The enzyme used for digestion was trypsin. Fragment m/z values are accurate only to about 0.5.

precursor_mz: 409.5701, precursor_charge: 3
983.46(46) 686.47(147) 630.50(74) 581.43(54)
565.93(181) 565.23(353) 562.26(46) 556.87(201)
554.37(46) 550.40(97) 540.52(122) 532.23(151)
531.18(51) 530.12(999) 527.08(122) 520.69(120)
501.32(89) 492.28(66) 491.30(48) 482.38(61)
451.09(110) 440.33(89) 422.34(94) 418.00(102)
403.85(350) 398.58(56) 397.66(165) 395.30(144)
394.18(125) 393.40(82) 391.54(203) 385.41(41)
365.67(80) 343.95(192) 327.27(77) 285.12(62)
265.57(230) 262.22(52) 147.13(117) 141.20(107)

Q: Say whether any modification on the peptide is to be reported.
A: No, there is none to report.

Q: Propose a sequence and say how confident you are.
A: PAGTLTGVHFVK
Probability correct: 99%

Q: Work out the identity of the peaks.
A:
- 141.20: a2+
- 147.13: y1+
- 262.22: b6-H2O++
- 327.27: b4+
- 343.95: y6++
- 385.41: y7-H2O++
- 393.40: y3+
- 394.18: y7++
- 403.85: precursor-H2O+++
- 418.00: b9++
- 422.34: b5-H2O+
- 440.33: b5+
- 451.09: y8++
- 482.38: b10-H2O++
- 491.30: b10++
- 492.28: y9-H2O++
- 501.32: y9++
- 530.12: y10++
- 565.23: y11++
- 686.47: y6+

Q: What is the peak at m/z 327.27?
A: Ion: b4+. m/z: 327.27. Corresponds to the first 4 residues (PAGT), charge 1+.

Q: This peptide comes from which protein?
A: Carbohydrate-binding module family 13 protein (M408DRAFT_26567, A0A0C2WEV1), residues 235 to 246.

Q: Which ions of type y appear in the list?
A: y1, y3, y6, y7, y8, y9, y10 and y11.

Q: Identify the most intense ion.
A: The annotation at m/z 530.12 is y10++, which stands for the last 10 residues (GTLTGVHFVK), charge 2+.